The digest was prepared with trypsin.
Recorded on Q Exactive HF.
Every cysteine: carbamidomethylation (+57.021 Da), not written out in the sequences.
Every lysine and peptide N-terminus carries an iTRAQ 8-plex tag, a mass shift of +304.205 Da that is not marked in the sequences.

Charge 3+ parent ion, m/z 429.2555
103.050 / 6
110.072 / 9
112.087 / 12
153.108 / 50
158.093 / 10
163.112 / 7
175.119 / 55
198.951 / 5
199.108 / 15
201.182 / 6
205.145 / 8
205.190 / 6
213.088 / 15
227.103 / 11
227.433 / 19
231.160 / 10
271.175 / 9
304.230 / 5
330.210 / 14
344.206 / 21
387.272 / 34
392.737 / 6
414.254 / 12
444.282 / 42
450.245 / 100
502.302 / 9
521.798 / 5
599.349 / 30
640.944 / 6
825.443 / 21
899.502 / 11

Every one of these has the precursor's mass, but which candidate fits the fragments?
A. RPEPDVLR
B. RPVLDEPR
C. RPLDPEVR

A
Matches (b and y ions) = 10 for A, 3 for B and 3 for C.

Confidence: 99%
Annotation: 112.087: immonium R-NH3; 158.093: y1-NH3; 175.119: y1; 199.108: int PE-CO; 213.088: int PD; 227.103: int PE; 231.160: b1^2; 271.175: y2-NH3; 344.206: b3^2; 387.272: y3; 392.737: b4^2; 450.245: b5^2; 502.302: y4; 599.349: y5; 825.443: y7; 899.502: b5